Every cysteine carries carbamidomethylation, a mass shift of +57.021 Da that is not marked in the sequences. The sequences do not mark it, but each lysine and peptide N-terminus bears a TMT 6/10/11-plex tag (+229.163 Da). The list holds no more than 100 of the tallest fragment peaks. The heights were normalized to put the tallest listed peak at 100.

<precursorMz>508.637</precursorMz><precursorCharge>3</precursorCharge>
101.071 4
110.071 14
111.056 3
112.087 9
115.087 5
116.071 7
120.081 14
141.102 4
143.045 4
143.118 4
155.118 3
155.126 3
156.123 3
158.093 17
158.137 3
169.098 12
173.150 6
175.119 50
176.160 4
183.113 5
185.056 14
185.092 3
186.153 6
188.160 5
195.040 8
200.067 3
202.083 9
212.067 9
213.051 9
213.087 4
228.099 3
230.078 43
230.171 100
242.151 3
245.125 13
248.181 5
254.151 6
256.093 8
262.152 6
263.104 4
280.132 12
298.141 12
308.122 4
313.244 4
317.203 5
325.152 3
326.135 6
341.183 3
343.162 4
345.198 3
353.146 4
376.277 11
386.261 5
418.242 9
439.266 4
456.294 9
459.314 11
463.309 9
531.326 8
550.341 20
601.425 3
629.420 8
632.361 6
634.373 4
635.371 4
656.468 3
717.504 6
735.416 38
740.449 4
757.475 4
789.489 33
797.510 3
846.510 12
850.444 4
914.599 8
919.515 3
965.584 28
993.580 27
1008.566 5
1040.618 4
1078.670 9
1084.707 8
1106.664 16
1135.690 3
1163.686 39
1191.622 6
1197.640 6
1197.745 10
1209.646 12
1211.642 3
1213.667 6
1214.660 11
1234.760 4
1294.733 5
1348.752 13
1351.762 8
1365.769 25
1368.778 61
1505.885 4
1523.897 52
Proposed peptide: SKDGFLGVSR (99%)
Modified residues: only the fixed ones | Theoretical neutral mass: 1522.8873 Da | Organism: Homo sapiens | Neutral mass: 1522.889 Da
Peaks accounted for: 112.087 is immonium R-17; 120.081 is immonium F; 158.093 is y1-17; 175.119 is y1; 230.171 is intact tag; 245.125 is y2-17; 262.152 is y2; 317.203 is b1; 418.242 is y4; 531.326 is y5; 735.416 is y7; 789.489 is b3; 846.510 is b4; 850.444 is y8; 965.584 is a5; 993.580 is b5; 1078.670 is a6; 1106.664 is b6; 1135.690 is a7; 1163.686 is b7; 1523.897 is precursor

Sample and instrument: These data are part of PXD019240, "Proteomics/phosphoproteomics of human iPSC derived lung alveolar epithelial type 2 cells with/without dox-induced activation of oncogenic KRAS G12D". Biological source: Homo sapiens. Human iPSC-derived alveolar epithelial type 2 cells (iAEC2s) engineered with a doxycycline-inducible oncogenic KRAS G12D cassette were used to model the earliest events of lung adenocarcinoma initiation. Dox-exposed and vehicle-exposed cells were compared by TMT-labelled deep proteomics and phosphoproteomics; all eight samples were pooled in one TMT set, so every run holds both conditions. The sample: strain: iPSC line with NKX2-1 GFP and SFTPC tdTomato reporters; material: iPSC-derived alveolar epithelial type 2 cells; genotype: doxycycline-inducible KRAS G12D in AAVS1; extract: whole proteome; tmt mix: doxycycline vs vehicle. Digestion enzyme: trypsin. MS instrument: Q Exactive HF-X. Fragment m/z values are singly charged equivalents where a charge could be assigned, and as recorded otherwise.